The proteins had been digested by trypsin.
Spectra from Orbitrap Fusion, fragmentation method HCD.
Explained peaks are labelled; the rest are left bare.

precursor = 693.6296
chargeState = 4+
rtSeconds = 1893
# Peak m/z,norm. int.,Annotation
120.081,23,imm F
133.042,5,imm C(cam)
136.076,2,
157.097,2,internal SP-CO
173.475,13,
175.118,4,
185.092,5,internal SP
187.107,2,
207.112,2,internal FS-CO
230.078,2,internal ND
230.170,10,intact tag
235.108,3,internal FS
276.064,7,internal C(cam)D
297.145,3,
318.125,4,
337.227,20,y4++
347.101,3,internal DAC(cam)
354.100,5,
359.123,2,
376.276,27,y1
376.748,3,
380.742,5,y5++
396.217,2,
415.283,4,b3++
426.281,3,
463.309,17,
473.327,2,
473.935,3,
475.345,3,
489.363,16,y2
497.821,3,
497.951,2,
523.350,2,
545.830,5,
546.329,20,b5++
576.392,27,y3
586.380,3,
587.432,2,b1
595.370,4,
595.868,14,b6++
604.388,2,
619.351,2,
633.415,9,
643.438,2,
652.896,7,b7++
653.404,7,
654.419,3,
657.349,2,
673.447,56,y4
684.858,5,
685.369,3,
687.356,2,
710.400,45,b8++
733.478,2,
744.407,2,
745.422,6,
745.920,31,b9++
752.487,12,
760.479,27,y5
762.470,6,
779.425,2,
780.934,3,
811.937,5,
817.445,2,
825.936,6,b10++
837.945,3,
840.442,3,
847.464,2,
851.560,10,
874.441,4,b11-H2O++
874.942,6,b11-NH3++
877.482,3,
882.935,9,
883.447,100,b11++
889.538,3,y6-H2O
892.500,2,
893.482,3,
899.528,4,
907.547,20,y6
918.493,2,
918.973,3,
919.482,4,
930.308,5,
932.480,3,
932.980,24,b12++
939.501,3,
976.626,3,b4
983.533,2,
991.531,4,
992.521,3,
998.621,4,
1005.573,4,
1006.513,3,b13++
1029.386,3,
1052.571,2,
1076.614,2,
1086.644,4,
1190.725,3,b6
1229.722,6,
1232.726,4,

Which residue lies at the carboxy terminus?
Lysine [K].

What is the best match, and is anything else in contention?
1) (tmt)-K(tmt)IEFN(deam)VNDAC(cam)DVFSPSLK(tmt)	good, 95%

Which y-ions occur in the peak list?
y1, y2, y3, y4, y5 and y6.